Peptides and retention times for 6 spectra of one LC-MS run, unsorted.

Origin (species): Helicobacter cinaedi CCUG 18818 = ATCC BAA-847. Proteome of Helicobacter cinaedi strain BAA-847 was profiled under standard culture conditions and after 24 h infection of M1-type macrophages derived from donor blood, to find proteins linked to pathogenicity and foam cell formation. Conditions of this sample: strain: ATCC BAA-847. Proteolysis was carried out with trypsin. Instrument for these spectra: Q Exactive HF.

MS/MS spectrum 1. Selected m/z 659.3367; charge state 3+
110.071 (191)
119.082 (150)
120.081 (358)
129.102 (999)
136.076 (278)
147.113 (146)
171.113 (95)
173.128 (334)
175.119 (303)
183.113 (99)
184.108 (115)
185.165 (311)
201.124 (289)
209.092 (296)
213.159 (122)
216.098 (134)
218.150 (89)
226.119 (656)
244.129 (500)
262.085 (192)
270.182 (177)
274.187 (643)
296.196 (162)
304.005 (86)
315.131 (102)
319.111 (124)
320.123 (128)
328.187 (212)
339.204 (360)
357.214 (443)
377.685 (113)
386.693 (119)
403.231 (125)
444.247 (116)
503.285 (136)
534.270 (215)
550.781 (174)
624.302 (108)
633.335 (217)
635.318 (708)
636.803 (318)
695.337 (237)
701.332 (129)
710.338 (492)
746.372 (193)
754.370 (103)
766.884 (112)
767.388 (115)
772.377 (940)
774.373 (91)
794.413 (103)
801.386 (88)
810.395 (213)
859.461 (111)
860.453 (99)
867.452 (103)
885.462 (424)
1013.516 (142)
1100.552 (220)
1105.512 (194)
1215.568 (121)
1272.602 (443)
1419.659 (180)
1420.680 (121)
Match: DKLSLFGDSQLHTMEVR (99%)
Assigned peaks:
110.071 (191) <H immonium>
119.082 (150) <?>
120.081 (358) <F immonium>
129.102 (999) <?>
136.076 (278) <?>
147.113 (146) <?>
171.113 (95) <?>
173.128 (334) <int(LS-CO)>
175.119 (303) <y1>
183.113 (99) <int(LS-H2O)>
184.108 (115) <?>
185.165 (311) <?>
201.124 (289) <int(LS)>
209.092 (296) <?>
213.159 (122) <?>
216.098 (134) <int(SQ)>
218.150 (89) <?>
226.119 (656) <b2-H2O>
244.129 (500) <b2>
262.085 (192) <?>
270.182 (177) <?>
274.187 (643) <y2>
296.196 (162) <?>
304.005 (86) <?>
315.131 (102) <?>
319.111 (124) <?>
320.123 (128) <int(FGD)>
328.187 (212) <?>
339.204 (360) <b3-H2O>
357.214 (443) <b3>
377.685 (113) <y6-H2O^2>
386.693 (119) <y6^2>
403.231 (125) <y3>
444.247 (116) <b4>
503.285 (136) <?>
534.270 (215) <y4>
550.781 (174) <y9^2>
624.302 (108) <?>
633.335 (217) <?>
635.318 (708) <y5>
636.803 (318) <y11^2>
695.337 (237) <?>
701.332 (129) <y12-H2O^2>
710.338 (492) <y12^2>
746.372 (193) <?>
754.370 (103) <y6-H2O>
766.884 (112) <y13^2>
767.388 (115) <y13^2 13C>
772.377 (940) <y6>
774.373 (91) <?>
794.413 (103) <?>
801.386 (88) <y14-H2O^2>
810.395 (213) <y14^2>
859.461 (111) <?>
860.453 (99) <?>
867.452 (103) <y7-H2O>
885.462 (424) <y7>
1013.516 (142) <y8>
1100.552 (220) <y9>
1105.512 (194) <?>
1215.568 (121) <y10>
1272.602 (443) <y11>
1419.659 (180) <y12>
1420.680 (121) <?>
Elution time: 90.4 minutes

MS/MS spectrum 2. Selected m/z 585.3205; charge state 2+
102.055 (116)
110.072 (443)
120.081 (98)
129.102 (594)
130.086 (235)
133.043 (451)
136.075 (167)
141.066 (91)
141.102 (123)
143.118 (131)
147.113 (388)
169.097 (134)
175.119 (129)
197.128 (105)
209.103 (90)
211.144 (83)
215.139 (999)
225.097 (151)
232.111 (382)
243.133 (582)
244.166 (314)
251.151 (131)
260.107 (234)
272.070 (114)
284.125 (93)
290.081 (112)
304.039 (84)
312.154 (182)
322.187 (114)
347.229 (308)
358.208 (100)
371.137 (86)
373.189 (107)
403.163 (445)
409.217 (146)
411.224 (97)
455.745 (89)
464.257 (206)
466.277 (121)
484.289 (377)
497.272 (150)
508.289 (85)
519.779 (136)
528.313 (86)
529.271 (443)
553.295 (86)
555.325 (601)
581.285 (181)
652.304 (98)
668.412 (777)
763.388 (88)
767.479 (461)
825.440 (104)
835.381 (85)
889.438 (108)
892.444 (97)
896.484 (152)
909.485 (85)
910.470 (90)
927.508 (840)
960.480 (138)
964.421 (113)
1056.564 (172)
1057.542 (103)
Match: LEC[Carbamidomethyl]VIAHSLK (99%)
Assigned peaks:
102.055 (116) <E immonium>
110.072 (443) <H immonium>
120.081 (98) <?>
129.102 (594) <y1-H2O>
130.086 (235) <y1-NH3>
133.043 (451) <C(cam) immonium>
136.075 (167) <?>
141.066 (91) <?>
141.102 (123) <?>
143.118 (131) <?>
147.113 (388) <y1>
169.097 (134) <?>
175.119 (129) <?>
197.128 (105) <?>
209.103 (90) <int(AH)>
211.144 (83) <?>
215.139 (999) <a2>
225.097 (151) <int(HS)>
232.111 (382) <int(C[Carbamidomethyl]V-CO)>
243.133 (582) <b2>
244.166 (314) <?>
251.151 (131) <?>
260.107 (234) <int(C[Carbamidomethyl]V)>
272.070 (114) <int(EC[Carbamidomethyl]-H2O)>
284.125 (93) <?>
290.081 (112) <int(EC[Carbamidomethyl])>
304.039 (84) <?>
312.154 (182) <?>
322.187 (114) <int(IAH)>
347.229 (308) <y3>
358.208 (100) <?>
371.137 (86) <?>
373.189 (107) <int(C[Carbamidomethyl]VI)>
403.163 (445) <b3>
409.217 (146) <int(IAHS)>
411.224 (97) <?>
455.745 (89) <y8-NH3^2>
464.257 (206) <y8^2>
466.277 (121) <y4-H2O>
484.289 (377) <y4>
497.272 (150) <?>
508.289 (85) <?>
519.779 (136) <y9-H2O^2>
528.313 (86) <?>
529.271 (443) <?>
553.295 (86) <?>
555.325 (601) <y5>
581.285 (181) <?>
652.304 (98) <?>
668.412 (777) <y6>
763.388 (88) <?>
767.479 (461) <y7>
825.440 (104) <?>
835.381 (85) <?>
889.438 (108) <?>
892.444 (97) <b8-H2O>
896.484 (152) <?>
909.485 (85) <?>
910.470 (90) <y8-NH3>
927.508 (840) <y8>
960.480 (138) <?>
964.421 (113) <?>
1056.564 (172) <?>
1057.542 (103) <?>
Likely also present: LPADM[Oxidation]VVANPK (2+, m/z 585.81): b2 211.144, y2 244.166, y3 358.208, y5 528.313, y9 960.480, y10 1057.542
Elution time: 50.9 minutes

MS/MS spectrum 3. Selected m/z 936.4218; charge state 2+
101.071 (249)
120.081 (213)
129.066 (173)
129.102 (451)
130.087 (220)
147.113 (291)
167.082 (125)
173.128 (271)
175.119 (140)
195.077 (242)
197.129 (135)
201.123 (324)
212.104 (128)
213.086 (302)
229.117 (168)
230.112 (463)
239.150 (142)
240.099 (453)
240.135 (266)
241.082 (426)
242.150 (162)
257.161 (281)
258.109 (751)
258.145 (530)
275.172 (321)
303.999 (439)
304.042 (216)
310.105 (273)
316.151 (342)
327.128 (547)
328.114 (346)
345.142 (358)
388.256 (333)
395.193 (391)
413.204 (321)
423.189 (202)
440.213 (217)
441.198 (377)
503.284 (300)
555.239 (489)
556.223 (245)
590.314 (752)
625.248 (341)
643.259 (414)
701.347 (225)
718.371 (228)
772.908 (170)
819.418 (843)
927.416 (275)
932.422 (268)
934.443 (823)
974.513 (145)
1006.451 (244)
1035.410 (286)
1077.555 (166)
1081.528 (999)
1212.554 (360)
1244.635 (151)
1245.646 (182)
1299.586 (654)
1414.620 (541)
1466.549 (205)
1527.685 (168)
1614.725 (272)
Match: QESLDSMFDTQSDIQK (99%)
Assigned peaks:
101.071 (249) <a1>
120.081 (213) <F immonium>
129.066 (173) <?>
129.102 (451) <y1-H2O>
130.087 (220) <y1-NH3>
147.113 (291) <y1>
167.082 (125) <?>
173.128 (271) <int(SL-CO)>
175.119 (140) <?>
195.077 (242) <?>
197.129 (135) <?>
201.123 (324) <int(SL)>
212.104 (128) <?>
213.086 (302) <?>
229.117 (168) <int(LD)>
230.112 (463) <a2>
239.150 (142) <?>
240.099 (453) <b2-H2O>
240.135 (266) <?>
241.082 (426) <b2-NH3>
242.150 (162) <int(IQ)>
257.161 (281) <y2-H2O>
258.109 (751) <b2>
258.145 (530) <y2-NH3>
275.172 (321) <y2>
303.999 (439) <?>
304.042 (216) <?>
310.105 (273) <?>
316.151 (342) <int(SLD)>
327.128 (547) <b3-H2O>
328.114 (346) <b3-NH3>
345.142 (358) <b3>
388.256 (333) <y3>
395.193 (391) <?>
413.204 (321) <?>
423.189 (202) <?>
440.213 (217) <b4-H2O>
441.198 (377) <b4-NH3>
503.284 (300) <y4>
555.239 (489) <b5-H2O>
556.223 (245) <b5-NH3>
590.314 (752) <y5>
625.248 (341) <?>
643.259 (414) <b6-NH3>
701.347 (225) <y6-NH3>
718.371 (228) <y6>
772.908 (170) <?>
819.418 (843) <y7>
927.416 (275) <precursor-H2O^2>
932.422 (268) <?>
934.443 (823) <y8>
974.513 (145) <?>
1006.451 (244) <?>
1035.410 (286) <b9-H2O>
1077.555 (166) <?>
1081.528 (999) <y9>
1212.554 (360) <y10>
1244.635 (151) <?>
1245.646 (182) <?>
1299.586 (654) <y11>
1414.620 (541) <y12>
1466.549 (205) <?>
1527.685 (168) <y13>
1614.725 (272) <y14>
Elution time: 92.1 minutes

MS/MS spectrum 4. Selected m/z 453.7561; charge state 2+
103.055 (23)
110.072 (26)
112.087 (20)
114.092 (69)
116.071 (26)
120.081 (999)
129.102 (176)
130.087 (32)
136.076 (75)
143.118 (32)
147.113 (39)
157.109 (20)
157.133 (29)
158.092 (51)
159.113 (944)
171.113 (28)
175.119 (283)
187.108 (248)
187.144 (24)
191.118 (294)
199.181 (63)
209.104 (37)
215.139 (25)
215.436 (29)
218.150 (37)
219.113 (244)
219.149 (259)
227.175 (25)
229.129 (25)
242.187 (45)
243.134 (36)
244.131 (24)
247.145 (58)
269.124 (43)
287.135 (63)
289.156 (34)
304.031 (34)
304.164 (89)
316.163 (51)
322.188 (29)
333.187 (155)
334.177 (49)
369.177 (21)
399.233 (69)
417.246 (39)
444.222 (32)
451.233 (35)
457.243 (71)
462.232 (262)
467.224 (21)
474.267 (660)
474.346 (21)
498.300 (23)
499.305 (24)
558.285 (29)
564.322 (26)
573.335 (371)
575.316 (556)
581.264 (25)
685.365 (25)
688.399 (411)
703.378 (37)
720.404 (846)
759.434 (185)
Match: SVFVGLER (99%)
Assigned peaks:
103.055 (23) <?>
110.072 (26) <?>
112.087 (20) <R-NH3 immonium>
114.092 (69) <?>
116.071 (26) <?>
120.081 (999) <F immonium>
129.102 (176) <?>
130.087 (32) <?>
136.076 (75) <?>
143.118 (32) <int(GL-CO)>
147.113 (39) <?>
157.109 (20) <y1-H2O>
157.133 (29) <?>
158.092 (51) <y1-NH3>
159.113 (944) <a2>
171.113 (28) <int(GL)>
175.119 (283) <y1>
187.108 (248) <b2>
187.144 (24) <?>
191.118 (294) <?>
199.181 (63) <?>
209.104 (37) <?>
215.139 (25) <int(LE-CO)>
215.436 (29) <?>
218.150 (37) <?>
219.113 (244) <?>
219.149 (259) <int(VF-CO)>
227.175 (25) <?>
229.129 (25) <?>
242.187 (45) <?>
243.134 (36) <int(LE)>
244.131 (24) <?>
247.145 (58) <int(VF)>
269.124 (43) <?>
287.135 (63) <y2-NH3>
289.156 (34) <?>
304.031 (34) <?>
304.164 (89) <y2>
316.163 (51) <b3-H2O>
322.188 (29) <?>
333.187 (155) <?>
334.177 (49) <b3>
369.177 (21) <?>
399.233 (69) <y3-H2O>
417.246 (39) <y3>
444.222 (32) <?>
451.233 (35) <?>
457.243 (71) <y4-NH3>
462.232 (262) <?>
467.224 (21) <?>
474.267 (660) <y4>
474.346 (21) <?>
498.300 (23) <?>
499.305 (24) <?>
558.285 (29) <?>
564.322 (26) <?>
573.335 (371) <y5>
575.316 (556) <?>
581.264 (25) <?>
685.365 (25) <?>
688.399 (411) <?>
703.378 (37) <y6-NH3>
720.404 (846) <y6>
759.434 (185) <?>
Elution time: 69.6 minutes

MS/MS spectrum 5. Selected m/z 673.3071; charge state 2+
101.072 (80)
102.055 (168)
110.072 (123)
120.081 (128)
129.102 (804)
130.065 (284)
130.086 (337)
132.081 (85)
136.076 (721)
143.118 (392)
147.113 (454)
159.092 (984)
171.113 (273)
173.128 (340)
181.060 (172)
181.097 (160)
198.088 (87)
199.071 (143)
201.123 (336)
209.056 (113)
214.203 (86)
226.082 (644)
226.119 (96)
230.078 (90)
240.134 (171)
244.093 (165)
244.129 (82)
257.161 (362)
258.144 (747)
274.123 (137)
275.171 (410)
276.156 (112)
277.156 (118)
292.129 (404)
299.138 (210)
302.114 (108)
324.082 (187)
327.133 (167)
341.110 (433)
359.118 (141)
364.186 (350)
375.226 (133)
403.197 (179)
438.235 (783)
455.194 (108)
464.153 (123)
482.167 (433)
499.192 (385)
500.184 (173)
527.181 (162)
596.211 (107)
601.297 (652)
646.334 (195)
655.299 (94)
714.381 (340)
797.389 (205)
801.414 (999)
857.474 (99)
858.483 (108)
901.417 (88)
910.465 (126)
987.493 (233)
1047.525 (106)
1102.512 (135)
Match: ENDWSLYYQK (99%)
Assigned peaks:
101.072 (80) <Q immonium>
102.055 (168) <a1>
110.072 (123) <?>
120.081 (128) <?>
129.102 (804) <y1-H2O>
130.065 (284) <?>
130.086 (337) <y1-NH3>
132.081 (85) <?>
136.076 (721) <Y immonium>
143.118 (392) <?>
147.113 (454) <y1>
159.092 (984) <W immonium>
171.113 (273) <?>
173.128 (340) <int(SL-CO)>
181.060 (172) <?>
181.097 (160) <?>
198.088 (87) <?>
199.071 (143) <?>
201.123 (336) <int(SL)>
209.056 (113) <?>
214.203 (86) <?>
226.082 (644) <b2-H2O>
226.119 (96) <?>
230.078 (90) <int(ND)>
240.134 (171) <?>
244.093 (165) <b2>
244.129 (82) <?>
257.161 (362) <y2-H2O>
258.144 (747) <y2-NH3>
274.123 (137) <?>
275.171 (410) <y2>
276.156 (112) <?>
277.156 (118) <int(LY)>
292.129 (404) <int(YQ)>
299.138 (210) <int(YY-CO)>
302.114 (108) <int(DW)>
324.082 (187) <?>
327.133 (167) <int(YY)>
341.110 (433) <b3-H2O>
359.118 (141) <b3>
364.186 (350) <int(SLY)>
375.226 (133) <?>
403.197 (179) <?>
438.235 (783) <y3>
455.194 (108) <int(YYQ)>
464.153 (123) <?>
482.167 (433) <?>
499.192 (385) <?>
500.184 (173) <?>
527.181 (162) <?>
596.211 (107) <?>
601.297 (652) <y4>
646.334 (195) <?>
655.299 (94) <?>
714.381 (340) <y5>
797.389 (205) <?>
801.414 (999) <y6>
857.474 (99) <?>
858.483 (108) <?>
901.417 (88) <?>
910.465 (126) <?>
987.493 (233) <y7>
1047.525 (106) <?>
1102.512 (135) <y8>
Likely also present: VASGEAGGITQHIGAYMVEK (3+, m/z 673.34): b2 171.113, y2 276.156, y3 375.226, y7 797.389, y8 910.465, y9 1047.525
Elution time: 80.6 minutes

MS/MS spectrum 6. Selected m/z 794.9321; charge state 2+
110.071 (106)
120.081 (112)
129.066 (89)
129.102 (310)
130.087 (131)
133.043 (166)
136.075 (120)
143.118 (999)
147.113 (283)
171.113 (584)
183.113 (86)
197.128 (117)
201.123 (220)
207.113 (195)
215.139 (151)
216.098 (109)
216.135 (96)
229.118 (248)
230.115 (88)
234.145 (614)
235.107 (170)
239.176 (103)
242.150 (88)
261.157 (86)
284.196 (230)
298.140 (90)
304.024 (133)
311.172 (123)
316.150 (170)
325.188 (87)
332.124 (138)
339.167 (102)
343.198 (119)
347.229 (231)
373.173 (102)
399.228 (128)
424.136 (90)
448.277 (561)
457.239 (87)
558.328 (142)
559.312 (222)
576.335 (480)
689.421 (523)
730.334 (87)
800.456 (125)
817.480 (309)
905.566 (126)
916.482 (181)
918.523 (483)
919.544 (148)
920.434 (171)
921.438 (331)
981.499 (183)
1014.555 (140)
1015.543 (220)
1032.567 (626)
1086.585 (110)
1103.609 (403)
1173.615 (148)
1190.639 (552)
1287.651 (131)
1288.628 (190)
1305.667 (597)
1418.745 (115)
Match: GLLDSANTQLQTLSK (99%)
Assigned peaks:
110.071 (106) <?>
120.081 (112) <?>
129.066 (89) <?>
129.102 (310) <y1-H2O>
130.087 (131) <y1-NH3>
133.043 (166) <?>
136.075 (120) <?>
143.118 (999) <a2>
147.113 (283) <y1>
171.113 (584) <b2>
183.113 (86) <int(LS-H2O)>
197.128 (117) <int(TL-H2O)>
201.123 (220) <int(LS)>
207.113 (195) <?>
215.139 (151) <int(TL)>
216.098 (109) <int(NT)>
216.135 (96) <y2-H2O>
229.118 (248) <int(LD)>
230.115 (88) <int(TQ)>
234.145 (614) <y2>
235.107 (170) <?>
239.176 (103) <?>
242.150 (88) <int(QL)>
261.157 (86) <?>
284.196 (230) <b3>
298.140 (90) <int(LDS-H2O)>
304.024 (133) <?>
311.172 (123) <?>
316.150 (170) <int(LDS)>
325.188 (87) <int(TQL-H2O)>
332.124 (138) <?>
339.167 (102) <?>
343.198 (119) <int(TQL)>
347.229 (231) <y3>
373.173 (102) <?>
399.228 (128) <b4>
424.136 (90) <?>
448.277 (561) <y4>
457.239 (87) <int(NTQL)>
558.328 (142) <y5-H2O>
559.312 (222) <y5-NH3>
576.335 (480) <y5>
689.421 (523) <y6>
730.334 (87) <?>
800.456 (125) <y7-NH3>
817.480 (309) <y7>
905.566 (126) <?>
916.482 (181) <?>
918.523 (483) <y8>
919.544 (148) <?>
920.434 (171) <?>
921.438 (331) <?>
981.499 (183) <?>
1014.555 (140) <y9-H2O>
1015.543 (220) <y9-NH3>
1032.567 (626) <y9>
1086.585 (110) <y10-NH3>
1103.609 (403) <y10>
1173.615 (148) <y11-NH3>
1190.639 (552) <y11>
1287.651 (131) <y12-H2O>
1288.628 (190) <y12-NH3>
1305.667 (597) <y12>
1418.745 (115) <y13>
Elution time: 97.8 minutes